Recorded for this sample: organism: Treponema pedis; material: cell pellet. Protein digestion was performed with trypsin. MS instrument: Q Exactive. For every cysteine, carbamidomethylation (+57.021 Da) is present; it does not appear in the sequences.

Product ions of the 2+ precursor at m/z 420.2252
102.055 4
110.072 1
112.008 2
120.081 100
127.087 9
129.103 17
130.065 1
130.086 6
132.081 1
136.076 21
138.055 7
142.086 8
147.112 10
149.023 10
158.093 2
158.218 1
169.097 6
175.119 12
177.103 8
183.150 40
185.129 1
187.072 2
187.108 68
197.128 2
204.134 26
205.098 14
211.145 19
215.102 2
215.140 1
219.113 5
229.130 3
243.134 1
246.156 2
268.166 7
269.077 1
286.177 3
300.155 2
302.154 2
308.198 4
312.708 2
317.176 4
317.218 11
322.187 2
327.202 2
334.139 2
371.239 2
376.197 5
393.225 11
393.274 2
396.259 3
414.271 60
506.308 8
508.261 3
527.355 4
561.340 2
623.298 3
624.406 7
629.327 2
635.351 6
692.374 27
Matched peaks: {"y1": 175.119, "y2": 246.156, "y3": 393.225, "y4": 506.308, "y5": 635.351, "y6": 692.374, "b2": 205.098, "b3": 334.139, "y1-NH3": 158.093, "y2-NH3": 229.130, "y3-NH3": 376.197, "a2": 177.103, "int. GEI": 300.155, "Imm-E": 102.055, "Imm-F": 120.081}
Rank 1: FGEIFAR
Certainty: confident, 99%
Formula: C40H58N10O10 | Error: +2.5 ppm | Intensity explained: 34% | Cleavages seen: 6 of 6 | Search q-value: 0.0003 | Protein: V-type ATPase 116 kDa subunit (TPE_1523, S6A038) | Location: 50-56 | Neutral mass: 838.436 Da
Further peaks fit a co-eluting peptide: DVPLPLGK, charge 2, m/z 419.76; its peaks: y1 147.112, y2 204.134, b2 215.102, y3 317.218, y4 414.271, y5 527.355, y6 624.406